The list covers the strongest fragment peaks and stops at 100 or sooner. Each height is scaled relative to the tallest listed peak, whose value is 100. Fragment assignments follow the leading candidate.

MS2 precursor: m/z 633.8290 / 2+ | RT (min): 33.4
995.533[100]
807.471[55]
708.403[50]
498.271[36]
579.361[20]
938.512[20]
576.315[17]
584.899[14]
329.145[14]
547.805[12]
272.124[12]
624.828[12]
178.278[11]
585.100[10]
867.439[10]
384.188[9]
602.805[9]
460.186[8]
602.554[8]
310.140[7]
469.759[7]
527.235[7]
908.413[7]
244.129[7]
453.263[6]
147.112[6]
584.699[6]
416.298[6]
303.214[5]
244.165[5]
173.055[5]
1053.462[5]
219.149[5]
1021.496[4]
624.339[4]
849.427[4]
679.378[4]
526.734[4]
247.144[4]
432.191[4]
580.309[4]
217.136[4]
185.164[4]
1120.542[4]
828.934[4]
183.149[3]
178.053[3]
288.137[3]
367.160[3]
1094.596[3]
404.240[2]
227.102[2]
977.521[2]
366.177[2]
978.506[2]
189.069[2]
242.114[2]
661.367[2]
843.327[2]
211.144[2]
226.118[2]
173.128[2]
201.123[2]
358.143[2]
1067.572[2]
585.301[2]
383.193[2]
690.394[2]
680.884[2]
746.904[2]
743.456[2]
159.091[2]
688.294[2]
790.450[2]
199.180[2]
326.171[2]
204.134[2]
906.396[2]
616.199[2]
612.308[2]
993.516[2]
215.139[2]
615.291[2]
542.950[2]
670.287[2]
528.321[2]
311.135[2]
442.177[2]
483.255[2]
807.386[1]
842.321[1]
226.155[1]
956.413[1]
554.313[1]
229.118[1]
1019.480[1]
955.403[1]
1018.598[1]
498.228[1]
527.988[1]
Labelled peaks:
147.112,y1
173.055,b2
189.069,int(GM)
201.123,int(VE-CO)
229.118,int(VE)
244.129,a3
272.124,b3
288.137,int(VGM)
303.214,y2
311.135,b4-H2O
329.145,b4
404.240,y6++
416.298,y3
432.191,a5
442.177,b5-H2O
460.186,b5
469.759,y7++
498.271,y8++
547.805,y9++
576.315,y10++
579.361,y4
624.828,p-H2O++
670.287,b7-H2O
688.294,b7
690.394,y5-H2O
708.403,y5
790.450,y6-NH3
807.471,y6
938.512,y7
977.521,y8-H2O
978.506,y8-NH3
995.533,y8
1094.596,y9
1120.542,b10
Call: DGVGMVEYLRK (confidence 0.99)
PTMs: none
Chemical formula: C55H91N15O17S
Theoretical neutral mass: 1265.6438 Da
Matched intensity: 65%
Bonds covered: 10 of 10
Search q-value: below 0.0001
Protein's organism: Homo sapiens
Measured neutral mass: 1265.643 Da
Stretches of unproven order: none

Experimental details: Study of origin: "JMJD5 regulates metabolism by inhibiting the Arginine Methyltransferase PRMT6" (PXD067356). Organisms in this study: Homo sapiens and Mus musculus. Enzyme used for proteolysis: trypsin. Acquired on Orbitrap Fusion Lumos with HCD.